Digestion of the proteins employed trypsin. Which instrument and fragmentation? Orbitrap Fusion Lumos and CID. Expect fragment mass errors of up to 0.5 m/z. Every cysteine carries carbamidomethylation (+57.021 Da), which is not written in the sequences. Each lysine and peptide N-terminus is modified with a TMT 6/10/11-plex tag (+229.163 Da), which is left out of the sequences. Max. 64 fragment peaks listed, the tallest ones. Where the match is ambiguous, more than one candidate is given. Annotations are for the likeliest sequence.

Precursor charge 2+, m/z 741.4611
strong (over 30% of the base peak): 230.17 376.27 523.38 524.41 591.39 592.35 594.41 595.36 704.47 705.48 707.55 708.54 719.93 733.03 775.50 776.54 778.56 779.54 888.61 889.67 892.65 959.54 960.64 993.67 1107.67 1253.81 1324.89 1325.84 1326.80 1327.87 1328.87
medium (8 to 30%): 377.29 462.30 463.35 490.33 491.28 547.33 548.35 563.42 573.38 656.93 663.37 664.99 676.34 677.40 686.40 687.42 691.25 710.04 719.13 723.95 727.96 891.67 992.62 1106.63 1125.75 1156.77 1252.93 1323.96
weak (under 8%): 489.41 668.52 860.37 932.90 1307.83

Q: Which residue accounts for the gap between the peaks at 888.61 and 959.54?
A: gap=70.93; residue=alanine (A); residue mass=71.04

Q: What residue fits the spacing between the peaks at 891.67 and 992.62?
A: They sit 100.95 apart, and that matches threonine (T) (residue mass 101.05).

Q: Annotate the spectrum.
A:
| m/z | ion |
|---|---|
| 376.27 | y1 |
| 523.38 | y2 |
| 594.41 | y3 |
| 707.55 | y4 |
| 778.56 | y5 |
| 891.67 | y6 |
| 992.62 | y7 |
| 490.33 | b2 |
| 591.39 | b3 |
| 704.47 | b4 |
| 775.50 | b5 |
| 888.61 | b6 |
| 959.54 | b7 |
| 1106.63 | b8 |
| 573.38 | b3-H2O |
| 686.40 | b4-H2O |
| 462.30 | a2 |
| 563.42 | a3 |
| 377.29 | y1 M+1 |
| 524.41 | y2 M+1 |

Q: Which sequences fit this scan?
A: PYTLALAFK [high]

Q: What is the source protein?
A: 5-formyltetrahydrofolate cyclo-ligase (MTHFS, P49914), residues 168 to 176.

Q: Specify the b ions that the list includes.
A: b2, b3, b4, b5, b6, b7 and b8.

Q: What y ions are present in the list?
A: y1, y2, y3, y4, y5, y6 and y7.